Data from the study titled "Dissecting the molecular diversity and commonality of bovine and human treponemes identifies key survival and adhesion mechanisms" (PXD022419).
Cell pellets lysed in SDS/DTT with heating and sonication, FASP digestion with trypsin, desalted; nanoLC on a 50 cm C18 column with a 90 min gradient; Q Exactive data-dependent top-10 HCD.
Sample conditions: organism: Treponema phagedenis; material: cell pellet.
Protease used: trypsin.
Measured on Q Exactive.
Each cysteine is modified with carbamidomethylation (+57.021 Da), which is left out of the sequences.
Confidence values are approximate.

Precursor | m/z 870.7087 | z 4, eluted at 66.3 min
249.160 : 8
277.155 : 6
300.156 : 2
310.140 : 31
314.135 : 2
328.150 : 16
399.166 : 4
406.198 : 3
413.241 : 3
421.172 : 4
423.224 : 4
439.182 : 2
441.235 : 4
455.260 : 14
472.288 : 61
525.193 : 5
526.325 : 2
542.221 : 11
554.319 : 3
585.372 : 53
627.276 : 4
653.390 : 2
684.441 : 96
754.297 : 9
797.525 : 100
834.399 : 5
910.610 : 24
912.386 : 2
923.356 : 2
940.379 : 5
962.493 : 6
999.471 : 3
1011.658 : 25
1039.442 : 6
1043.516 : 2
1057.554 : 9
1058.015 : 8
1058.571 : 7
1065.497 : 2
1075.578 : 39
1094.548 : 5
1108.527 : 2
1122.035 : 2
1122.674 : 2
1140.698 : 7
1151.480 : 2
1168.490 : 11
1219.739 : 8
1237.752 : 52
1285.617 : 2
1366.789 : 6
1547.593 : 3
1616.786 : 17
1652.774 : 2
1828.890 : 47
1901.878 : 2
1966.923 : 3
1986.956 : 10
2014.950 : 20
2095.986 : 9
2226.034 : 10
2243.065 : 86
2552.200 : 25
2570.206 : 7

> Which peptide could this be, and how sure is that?
LYEANKDKIPESNNPDWVEPETILVIPSIR
Posterior probability: 99%

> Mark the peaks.
a2: 249.160
b2: 277.155
int(PET-H2O): 310.140
int(PES): 314.135
int(PET): 328.150
int(PDW): 399.166
b3: 406.198
int(PETI): 441.235
y4-NH3: 455.260
y4: 472.288
int(PESNN): 542.221
int(PETIL): 554.319
y5: 585.372
int(PDWVE): 627.276
int(PETILV): 653.390
y6: 684.441
y7: 797.525
b7: 834.399
y8: 910.610
b8: 962.493
b17-NH3²⁺: 999.471
y9: 1011.658
b9: 1075.578
b19²⁺: 1122.035
y10: 1140.698
y11-H2O: 1219.739
y11: 1237.752
b22²⁺: 1285.617
y12: 1366.789
b14: 1616.786
a17: 1986.956
b17: 2014.950
b19-NH3: 2226.034
b19: 2243.065
b22-H2O: 2552.200
b22: 2570.206

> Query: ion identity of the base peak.
At m/z 797.525: y7, corresponding to the last 7 residues (LVIPSIR), charge 1+.

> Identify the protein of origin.
Membrane protein TmpB (FUT82_12895, A0AAE6IVN6, Treponema phagedenis), residues 325 to 354.

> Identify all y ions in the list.
y4, y5, y6, y7, y8, y9, y10, y11 and y12.

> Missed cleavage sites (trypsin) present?
The peptide has 2, after K6 and K8.